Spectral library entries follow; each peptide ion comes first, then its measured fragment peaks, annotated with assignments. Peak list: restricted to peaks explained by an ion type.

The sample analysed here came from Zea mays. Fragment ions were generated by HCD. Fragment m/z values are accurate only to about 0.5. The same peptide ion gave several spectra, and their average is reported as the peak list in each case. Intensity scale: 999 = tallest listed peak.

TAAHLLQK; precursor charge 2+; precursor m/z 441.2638
129.15;593 [y1-H2O] 145.06;999 [a2] 147.08;365 [y1] 173.08;533 [b2] 257.18;145 [y2-H2O]
258.15;230 [y2-NH3] 275.16;118 [y2] 319.80;371 [y5 2+] 353.22;175 [a4] 355.28;274 [y6 2+]
363.14;64 [b4-H2O] 381.24;266 [b4] 382.24;72 [b4 isotope] 388.30;259 [y3] 390.86;189 [y7 2+]
466.32;157 [a5] 476.32;88 [b5-H2O] 494.30;340 [b5] 495.28;80 [b5 isotope] 501.41;351 [y4]
502.39;70 [y4 isotope] 579.43;75 [a6] 589.43;84 [b6-H2O] 607.42;198 [b6] 608.42;62 [b6 isotope]
638.48;242 [y5] 639.49;59 [y5 isotope] 709.53;311 [y6] 710.54;106 [y6 isotope] 718.41;128 [b7-NH3]
780.54;70 [y7]
Confidence: 0.99